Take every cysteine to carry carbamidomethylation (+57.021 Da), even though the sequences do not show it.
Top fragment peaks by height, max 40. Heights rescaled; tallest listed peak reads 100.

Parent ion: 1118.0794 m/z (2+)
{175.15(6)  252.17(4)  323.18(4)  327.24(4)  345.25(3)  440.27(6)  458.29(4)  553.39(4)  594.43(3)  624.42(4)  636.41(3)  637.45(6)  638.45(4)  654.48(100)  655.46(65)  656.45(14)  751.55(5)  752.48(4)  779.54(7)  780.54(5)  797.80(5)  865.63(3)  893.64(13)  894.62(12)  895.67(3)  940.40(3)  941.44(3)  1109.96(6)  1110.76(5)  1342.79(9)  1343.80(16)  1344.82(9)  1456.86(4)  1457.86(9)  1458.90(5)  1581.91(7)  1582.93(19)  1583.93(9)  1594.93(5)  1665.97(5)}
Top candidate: SVTGLLAHNPFQNSDPPTALR, very likely
Monoisotopic mass: 2234.1444 Da
Matched intensity: 45%
Cleavages seen: 6 of 20
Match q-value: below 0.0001
Source protein: Rhoptry protein ROP14 (ROP14, A0A125YXB1)
Residues: 727-747
Protein's organism: Toxoplasma gondii
Marked peaks: y1 (175.15) | b4-H2O (327.24) | b4 (345.25) | b5-H2O (440.27) | b5 (458.29) | b6-H2O (553.39) | b7-H2O (624.42) | y6-H2O (636.41) | y6-NH3 (637.45) | y6 (654.48) | b8 (779.54) | a9 (865.63) | b9 (893.64) | y12 (1342.79) | y13 (1456.86) | b15 (1581.91)

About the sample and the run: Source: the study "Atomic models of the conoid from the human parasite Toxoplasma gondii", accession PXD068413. The sample comes from Toxoplasma gondii. For digestion, trypsin was used. Mass spectrometer used: Orbitrap Eclipse. Fragments were measured at unit resolution, so match them within 0.5 m/z.